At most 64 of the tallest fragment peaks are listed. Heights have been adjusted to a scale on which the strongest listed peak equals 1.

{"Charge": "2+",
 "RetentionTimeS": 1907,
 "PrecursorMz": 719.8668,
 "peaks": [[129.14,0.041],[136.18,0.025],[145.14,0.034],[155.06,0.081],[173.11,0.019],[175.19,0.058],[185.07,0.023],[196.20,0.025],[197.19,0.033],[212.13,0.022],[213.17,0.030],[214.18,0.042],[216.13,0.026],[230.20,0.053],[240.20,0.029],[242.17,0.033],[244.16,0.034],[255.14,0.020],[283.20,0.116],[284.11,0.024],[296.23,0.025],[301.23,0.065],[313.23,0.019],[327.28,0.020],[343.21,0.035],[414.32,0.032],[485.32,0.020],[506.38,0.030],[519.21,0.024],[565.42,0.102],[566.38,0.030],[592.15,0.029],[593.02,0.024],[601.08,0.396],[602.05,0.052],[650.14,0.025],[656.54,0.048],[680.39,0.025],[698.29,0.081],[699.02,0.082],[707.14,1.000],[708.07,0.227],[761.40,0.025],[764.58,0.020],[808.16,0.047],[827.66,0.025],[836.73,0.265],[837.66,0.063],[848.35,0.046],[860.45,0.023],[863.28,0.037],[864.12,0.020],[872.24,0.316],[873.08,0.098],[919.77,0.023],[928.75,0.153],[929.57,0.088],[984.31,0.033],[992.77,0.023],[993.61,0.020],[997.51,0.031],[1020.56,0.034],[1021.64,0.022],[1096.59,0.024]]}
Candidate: [Carbamidomethyl]-SVVVHVGEDDLGR (0.40)
Measured neutral mass: 1437.719 Da
Peak assignments:
- b1, 145.14
- y1, 175.19
- y2-H2O, 214.18
- a2, 216.13
- b2, 244.16
- y3-H2O, 327.28
- b3, 343.21
- a4, 414.32
- y7, 761.40
- y8, 860.45
- y9, 997.51
- y10, 1096.59

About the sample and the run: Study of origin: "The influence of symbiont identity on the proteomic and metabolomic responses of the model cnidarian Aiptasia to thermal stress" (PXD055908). The origin of the sample is Exaiptasia diaphana. Sample conditions: material: host tissue fraction (symbionts removed). Digestion was done with trypsin. Recorded with HCD fragmentation (instrument: Orbitrap Fusion Lumos). Fragments were measured at unit resolution, so match them within 0.5 m/z.